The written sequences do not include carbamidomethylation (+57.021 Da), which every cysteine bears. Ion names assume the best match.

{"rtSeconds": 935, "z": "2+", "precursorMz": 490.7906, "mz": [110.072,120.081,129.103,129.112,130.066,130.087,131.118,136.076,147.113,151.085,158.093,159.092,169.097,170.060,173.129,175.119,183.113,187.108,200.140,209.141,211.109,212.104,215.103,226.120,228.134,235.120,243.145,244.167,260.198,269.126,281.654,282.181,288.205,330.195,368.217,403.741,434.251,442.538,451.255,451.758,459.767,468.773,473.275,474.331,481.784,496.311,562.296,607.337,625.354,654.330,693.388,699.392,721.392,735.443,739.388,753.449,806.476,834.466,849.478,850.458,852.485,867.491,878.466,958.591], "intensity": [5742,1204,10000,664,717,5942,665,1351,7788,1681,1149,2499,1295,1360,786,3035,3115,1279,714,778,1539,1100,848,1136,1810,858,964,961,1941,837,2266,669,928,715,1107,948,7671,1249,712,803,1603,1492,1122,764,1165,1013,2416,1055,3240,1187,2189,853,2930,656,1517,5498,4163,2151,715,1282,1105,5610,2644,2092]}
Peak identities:
147.113 y1+
260.198 y2+
474.331 y4+
625.354 y5+
753.449 y6+
867.491 y7+
434.251 y7++
228.134 b2+
721.392 b6+
834.466 b7+
129.103 y1-H2O+
130.087 y1-NH3+
607.337 y5-H2O+
735.443 y6-H2O+
849.478 y7-H2O+
850.458 y7-NH3+
211.109 b2-NH3+
200.140 a2+
693.388 a6+
806.476 a7+
481.784 precursor-H2O++
243.145 NK internal
Sequences that fit:
1. LNKETLLK with a sodium ion in place of a proton (+21.982 Da); the site is not settled - 0.90

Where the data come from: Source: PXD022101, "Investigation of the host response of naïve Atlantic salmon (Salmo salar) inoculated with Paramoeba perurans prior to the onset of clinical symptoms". Material from Salmo salar was analysed. The sample: material: blood serum. Enzymatic digestion was performed using trypsin. Precursors were fragmented using HCD; instrument: Q Exactive.